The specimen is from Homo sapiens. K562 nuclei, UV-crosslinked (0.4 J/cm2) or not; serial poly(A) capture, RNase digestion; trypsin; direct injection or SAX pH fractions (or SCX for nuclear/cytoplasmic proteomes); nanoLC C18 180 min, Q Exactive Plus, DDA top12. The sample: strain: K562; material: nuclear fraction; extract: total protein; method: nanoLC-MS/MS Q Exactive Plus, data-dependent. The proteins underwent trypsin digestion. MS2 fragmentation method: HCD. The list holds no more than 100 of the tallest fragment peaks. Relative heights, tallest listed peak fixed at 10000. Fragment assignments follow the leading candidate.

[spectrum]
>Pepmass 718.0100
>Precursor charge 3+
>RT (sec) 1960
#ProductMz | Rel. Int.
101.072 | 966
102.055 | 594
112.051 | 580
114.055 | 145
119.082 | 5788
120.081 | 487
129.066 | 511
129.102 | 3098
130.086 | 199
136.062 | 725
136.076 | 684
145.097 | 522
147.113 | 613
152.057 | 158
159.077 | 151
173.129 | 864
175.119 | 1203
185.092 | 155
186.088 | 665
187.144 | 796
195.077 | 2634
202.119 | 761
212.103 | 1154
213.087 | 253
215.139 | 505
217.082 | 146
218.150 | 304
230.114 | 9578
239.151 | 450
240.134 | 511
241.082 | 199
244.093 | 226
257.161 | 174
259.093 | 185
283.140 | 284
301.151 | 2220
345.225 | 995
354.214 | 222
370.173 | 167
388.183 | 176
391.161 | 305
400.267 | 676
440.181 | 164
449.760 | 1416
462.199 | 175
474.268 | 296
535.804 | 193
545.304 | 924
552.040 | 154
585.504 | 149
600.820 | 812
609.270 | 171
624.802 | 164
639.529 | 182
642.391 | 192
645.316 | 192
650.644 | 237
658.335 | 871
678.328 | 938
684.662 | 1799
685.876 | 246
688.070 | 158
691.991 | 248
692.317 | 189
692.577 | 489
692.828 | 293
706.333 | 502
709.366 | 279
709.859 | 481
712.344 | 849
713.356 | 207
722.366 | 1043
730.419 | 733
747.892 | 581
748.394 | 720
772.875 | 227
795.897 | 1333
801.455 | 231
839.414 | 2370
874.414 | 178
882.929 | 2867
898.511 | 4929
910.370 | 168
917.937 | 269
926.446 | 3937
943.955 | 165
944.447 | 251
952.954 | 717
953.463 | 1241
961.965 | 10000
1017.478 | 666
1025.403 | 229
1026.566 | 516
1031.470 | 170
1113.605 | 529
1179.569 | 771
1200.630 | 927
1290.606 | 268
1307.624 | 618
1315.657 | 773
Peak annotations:
  175.119 y1
  345.225 y3
  474.268 y4
  545.304 y5
  730.419 y7
  801.455 y8
  898.511 y9
  449.760 y9 2+
  1026.566 y10
  1113.605 y11
  1200.630 y12
  600.820 y12 2+
  1315.657 y13
  658.335 y13 2+
  722.366 y14 2+
  795.897 y15 2+
  839.414 y16 2+
  882.929 y17 2+
  926.446 y18 2+
  961.965 y19 2+
  230.114 b2
  301.151 b3
  388.183 b4
  713.356 y14-H2O 2+
  874.414 y17-NH3 2+
  917.937 y18-NH3 2+
  952.954 y19-H2O 2+
  1017.478 y20-NH3 2+
  212.103 b2-H2O
  213.087 b2-NH3
  283.140 b3-H2O
  370.173 b4-H2O
  202.119 a2
  712.344 prec-NH3 3+
  129.066 internal AG
  159.077 internal AS
  244.093 internal QD
  257.161 internal AGK
  354.214 internal PAGK
  391.161 internal FQD
  101.072 immonium Q
  102.055 immonium E
  120.081 immonium F
  953.463 y19-H2O 2+ isotope
Call: TQASSSFQDSSQPAGKAEGIR 0.90
PTMs: none
Elemental formula: C88H142N28O35
Theoretical neutral mass: 2151.0192 Da
Intensity explained: 65%
Source protein: 28S rRNA (cytosine(4447)-C(5))-methyltransferase (NOP2, P46087)
Position in protein: 670-690
Taxon: Homo sapiens
Observed mass: 2151.008 Da
Order not fixed by the main ion series: T1-Q2, G15-K16, G19-I20